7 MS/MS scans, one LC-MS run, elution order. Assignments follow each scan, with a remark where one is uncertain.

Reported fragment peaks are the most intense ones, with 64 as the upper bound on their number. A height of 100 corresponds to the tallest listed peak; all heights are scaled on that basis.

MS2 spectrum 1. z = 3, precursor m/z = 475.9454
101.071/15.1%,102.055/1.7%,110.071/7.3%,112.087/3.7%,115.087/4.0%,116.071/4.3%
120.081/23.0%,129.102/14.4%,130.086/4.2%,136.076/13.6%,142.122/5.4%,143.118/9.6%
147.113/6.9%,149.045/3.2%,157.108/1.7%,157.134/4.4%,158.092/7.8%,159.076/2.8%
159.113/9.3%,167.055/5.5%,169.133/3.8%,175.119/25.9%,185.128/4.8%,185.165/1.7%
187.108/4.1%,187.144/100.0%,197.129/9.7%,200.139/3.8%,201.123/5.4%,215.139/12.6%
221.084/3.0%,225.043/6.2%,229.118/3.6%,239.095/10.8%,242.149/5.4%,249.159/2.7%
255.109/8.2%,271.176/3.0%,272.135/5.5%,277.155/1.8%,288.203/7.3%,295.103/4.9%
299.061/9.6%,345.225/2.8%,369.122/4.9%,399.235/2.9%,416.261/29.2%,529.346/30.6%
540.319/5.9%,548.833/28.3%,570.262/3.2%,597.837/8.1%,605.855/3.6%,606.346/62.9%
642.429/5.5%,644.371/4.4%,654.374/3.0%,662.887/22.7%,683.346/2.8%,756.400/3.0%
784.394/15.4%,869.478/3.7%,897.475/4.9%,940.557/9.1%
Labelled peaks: nothing assigned
Likeliest peptide: no reliable match

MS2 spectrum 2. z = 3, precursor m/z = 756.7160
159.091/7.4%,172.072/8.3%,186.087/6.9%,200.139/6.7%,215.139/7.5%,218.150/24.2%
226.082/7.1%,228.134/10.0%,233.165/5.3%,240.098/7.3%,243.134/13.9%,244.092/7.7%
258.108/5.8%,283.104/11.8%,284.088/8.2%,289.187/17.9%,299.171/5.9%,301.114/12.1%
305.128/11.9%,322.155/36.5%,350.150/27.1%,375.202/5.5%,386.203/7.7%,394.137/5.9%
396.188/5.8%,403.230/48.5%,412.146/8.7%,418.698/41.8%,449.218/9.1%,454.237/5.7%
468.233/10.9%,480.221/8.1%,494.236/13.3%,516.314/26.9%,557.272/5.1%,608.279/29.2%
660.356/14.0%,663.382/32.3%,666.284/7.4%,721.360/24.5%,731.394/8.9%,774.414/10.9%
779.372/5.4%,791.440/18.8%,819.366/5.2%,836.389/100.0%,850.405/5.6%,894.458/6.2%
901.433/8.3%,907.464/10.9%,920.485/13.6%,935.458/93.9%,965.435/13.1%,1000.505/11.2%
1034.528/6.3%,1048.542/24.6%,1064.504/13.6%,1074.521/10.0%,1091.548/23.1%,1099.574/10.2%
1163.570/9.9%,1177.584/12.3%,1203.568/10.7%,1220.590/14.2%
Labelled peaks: nothing assigned
Likeliest peptide: no reliable match
A peptide near this m/z would explain some peaks: WYVVDAEGM[Oxidation]TLGR [z=2] - 350.150 b2, 449.218 b3, 779.372 y7, 850.405 y8, 965.435 y9, 1064.504 y10, 1163.570 y11

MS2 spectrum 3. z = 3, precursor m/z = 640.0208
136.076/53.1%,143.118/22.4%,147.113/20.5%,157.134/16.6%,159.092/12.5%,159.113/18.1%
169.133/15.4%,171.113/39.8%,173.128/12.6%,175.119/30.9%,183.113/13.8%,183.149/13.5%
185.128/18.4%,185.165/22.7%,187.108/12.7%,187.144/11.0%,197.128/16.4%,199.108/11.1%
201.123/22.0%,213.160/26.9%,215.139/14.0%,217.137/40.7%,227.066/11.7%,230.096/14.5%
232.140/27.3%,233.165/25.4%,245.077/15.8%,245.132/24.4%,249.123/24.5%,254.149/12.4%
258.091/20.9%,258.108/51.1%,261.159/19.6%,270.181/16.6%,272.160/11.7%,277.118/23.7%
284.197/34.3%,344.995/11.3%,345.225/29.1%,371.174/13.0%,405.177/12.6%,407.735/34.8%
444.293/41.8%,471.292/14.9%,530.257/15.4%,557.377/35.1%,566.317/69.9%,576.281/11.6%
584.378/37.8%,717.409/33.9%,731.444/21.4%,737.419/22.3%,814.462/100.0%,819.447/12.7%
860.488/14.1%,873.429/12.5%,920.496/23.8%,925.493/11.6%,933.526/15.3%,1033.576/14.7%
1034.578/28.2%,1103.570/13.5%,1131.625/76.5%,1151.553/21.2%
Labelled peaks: 175.119 y1 +R, 232.140 y2 +G, 345.225 y3 +I, 444.293 y4 +V, 557.377 y5 +I, 717.409 y6 +C[Carbamidomethyl], 814.462 y7 +P, 407.735 y7++, 471.292 b5, 584.378 b6 +L, 731.444 b7 +F, 860.488 b8 +E, 1103.570 b10 +DQ, 925.493 y8-NH3, 183.113 b2-NH3, 254.149 ALS-H2O internal, 270.181 VIG internal, 272.160 ALS internal, 371.174 PC[Carbamidomethyl]I internal
Likeliest peptide: KALSALFEDQPC[Carbamidomethyl]IVIGR with an M+1 precursor, 90%

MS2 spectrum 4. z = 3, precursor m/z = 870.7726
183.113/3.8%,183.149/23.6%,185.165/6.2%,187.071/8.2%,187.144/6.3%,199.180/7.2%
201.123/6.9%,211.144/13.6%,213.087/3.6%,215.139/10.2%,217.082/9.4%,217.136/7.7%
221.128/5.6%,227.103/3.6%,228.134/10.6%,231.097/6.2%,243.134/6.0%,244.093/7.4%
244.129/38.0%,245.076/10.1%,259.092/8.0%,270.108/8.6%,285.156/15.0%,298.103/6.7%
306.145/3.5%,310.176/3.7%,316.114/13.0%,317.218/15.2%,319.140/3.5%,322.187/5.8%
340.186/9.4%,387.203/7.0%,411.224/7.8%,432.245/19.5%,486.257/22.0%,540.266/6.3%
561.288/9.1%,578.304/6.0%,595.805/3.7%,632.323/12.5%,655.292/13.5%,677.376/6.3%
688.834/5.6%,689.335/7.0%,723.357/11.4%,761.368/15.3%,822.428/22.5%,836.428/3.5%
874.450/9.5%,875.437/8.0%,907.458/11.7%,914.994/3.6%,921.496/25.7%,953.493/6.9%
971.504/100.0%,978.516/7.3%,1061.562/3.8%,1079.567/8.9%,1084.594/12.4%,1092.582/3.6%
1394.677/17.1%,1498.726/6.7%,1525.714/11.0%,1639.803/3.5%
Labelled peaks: nothing assigned
Likeliest peptide: unknown

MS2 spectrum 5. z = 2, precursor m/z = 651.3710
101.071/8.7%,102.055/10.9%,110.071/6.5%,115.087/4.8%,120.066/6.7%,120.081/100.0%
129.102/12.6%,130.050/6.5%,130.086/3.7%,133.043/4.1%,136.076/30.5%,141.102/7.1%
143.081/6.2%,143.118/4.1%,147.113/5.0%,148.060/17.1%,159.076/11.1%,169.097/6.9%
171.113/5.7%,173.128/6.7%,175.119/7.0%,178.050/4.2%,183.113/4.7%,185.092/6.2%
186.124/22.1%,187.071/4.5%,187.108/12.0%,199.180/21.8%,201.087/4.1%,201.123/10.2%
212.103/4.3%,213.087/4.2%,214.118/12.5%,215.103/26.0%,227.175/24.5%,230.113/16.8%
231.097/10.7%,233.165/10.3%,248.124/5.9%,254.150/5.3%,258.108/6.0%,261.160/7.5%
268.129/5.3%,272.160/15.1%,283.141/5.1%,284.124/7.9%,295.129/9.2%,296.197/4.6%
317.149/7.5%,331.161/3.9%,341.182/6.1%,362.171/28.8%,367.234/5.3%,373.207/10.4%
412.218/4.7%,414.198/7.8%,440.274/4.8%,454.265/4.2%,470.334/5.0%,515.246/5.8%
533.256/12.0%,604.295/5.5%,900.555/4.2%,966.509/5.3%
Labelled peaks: nothing assigned
Likeliest peptide: no reliable match

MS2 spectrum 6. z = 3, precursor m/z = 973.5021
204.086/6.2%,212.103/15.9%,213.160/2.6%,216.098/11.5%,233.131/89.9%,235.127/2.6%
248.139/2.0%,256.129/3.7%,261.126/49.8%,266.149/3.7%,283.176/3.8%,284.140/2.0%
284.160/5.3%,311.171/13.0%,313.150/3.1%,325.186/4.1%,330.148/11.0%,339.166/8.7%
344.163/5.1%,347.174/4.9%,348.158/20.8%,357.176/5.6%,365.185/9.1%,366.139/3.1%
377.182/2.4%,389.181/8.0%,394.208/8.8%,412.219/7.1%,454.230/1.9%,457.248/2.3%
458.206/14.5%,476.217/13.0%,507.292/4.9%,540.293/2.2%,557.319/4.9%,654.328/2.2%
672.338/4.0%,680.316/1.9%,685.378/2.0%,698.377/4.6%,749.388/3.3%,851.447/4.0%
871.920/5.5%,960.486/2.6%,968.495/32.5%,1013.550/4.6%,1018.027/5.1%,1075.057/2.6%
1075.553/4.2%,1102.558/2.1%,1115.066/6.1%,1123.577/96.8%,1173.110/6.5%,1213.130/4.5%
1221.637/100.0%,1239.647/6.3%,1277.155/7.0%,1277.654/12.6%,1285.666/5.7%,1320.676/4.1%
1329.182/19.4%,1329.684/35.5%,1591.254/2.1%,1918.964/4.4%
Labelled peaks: nothing assigned
Likeliest peptide: no confident match

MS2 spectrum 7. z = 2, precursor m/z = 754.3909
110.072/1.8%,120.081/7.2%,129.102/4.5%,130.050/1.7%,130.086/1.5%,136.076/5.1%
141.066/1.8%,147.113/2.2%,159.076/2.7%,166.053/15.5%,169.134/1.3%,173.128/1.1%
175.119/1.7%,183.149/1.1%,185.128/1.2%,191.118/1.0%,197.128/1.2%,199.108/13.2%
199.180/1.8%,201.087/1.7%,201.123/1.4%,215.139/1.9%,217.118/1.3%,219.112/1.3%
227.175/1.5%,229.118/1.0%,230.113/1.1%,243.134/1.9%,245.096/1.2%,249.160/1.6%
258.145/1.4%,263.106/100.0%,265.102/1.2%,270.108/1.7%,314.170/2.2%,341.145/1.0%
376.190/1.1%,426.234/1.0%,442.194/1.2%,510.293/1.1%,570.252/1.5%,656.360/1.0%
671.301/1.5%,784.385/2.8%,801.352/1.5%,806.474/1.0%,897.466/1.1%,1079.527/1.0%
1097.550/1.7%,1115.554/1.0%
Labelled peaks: 147.113 y1 +K, 1097.550 y10, 201.087 b2 +EA, 129.102 y1-H2O, 130.086 y1-NH3, 1079.527 y10-H2O, 784.385 b7-H2O, 136.076 immonium Y
Likeliest peptide: EAPLLDYASGTSRK, 35% or TLFDQQVKQSGEK, 5%
Another sequence also explains some of the peaks.

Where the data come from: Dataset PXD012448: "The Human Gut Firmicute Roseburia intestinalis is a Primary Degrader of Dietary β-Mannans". In terms of species, the sample is from Roseburia intestinalis L1-82. Conditions of this sample: strain: L1-82; genome: PRJNA30005; medium: YCFA with 0.5% acetylated galactoglucomannan; time: mid-exponential phase. Protease for the digest: trypsin. MS2 spectra: HCD, acquired on Q Exactive.